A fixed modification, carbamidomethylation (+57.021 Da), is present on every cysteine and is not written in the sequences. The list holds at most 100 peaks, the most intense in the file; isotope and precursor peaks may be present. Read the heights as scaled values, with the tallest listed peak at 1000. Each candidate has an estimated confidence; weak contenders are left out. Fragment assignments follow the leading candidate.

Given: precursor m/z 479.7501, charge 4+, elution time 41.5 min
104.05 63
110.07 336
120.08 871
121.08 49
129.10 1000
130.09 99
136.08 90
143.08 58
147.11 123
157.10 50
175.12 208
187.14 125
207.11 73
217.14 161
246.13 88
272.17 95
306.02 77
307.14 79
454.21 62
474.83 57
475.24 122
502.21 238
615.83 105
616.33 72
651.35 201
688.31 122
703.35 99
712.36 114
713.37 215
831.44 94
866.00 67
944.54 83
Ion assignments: 110.07 [immonium H]; 136.08 [immonium Y]; 175.12 [y1]; 246.13 [a2]; 475.24 [y3]; 502.21 [b4]; 615.83 [y10++]; 616.33 [y10++ isotope]; 651.35 [y11++]; 703.35 [y5]; 712.36 [b13-H2O++]; 831.44 [y6]; 944.54 [y7]
Putative peptide: CLNNLAASQLKLDHYR (0.99)
Molecular formula: C82H134N26O25S
Intensity explained: 35%
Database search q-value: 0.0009
Protein's organism: Homo sapiens
Observed mass: 1914.971 Da
Order taken from the database: C1-N4, A7-Q9, L12-D13, H14-Y15

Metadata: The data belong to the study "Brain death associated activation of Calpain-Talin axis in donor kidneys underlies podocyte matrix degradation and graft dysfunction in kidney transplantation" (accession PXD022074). Species: Homo sapiens. Conditions of this sample: run type: fraction series; material: kidney cortex biopsy, pooled; fraction: gel slice 13. The protease here was trypsin. The spectra were recorded on Q Exactive HF.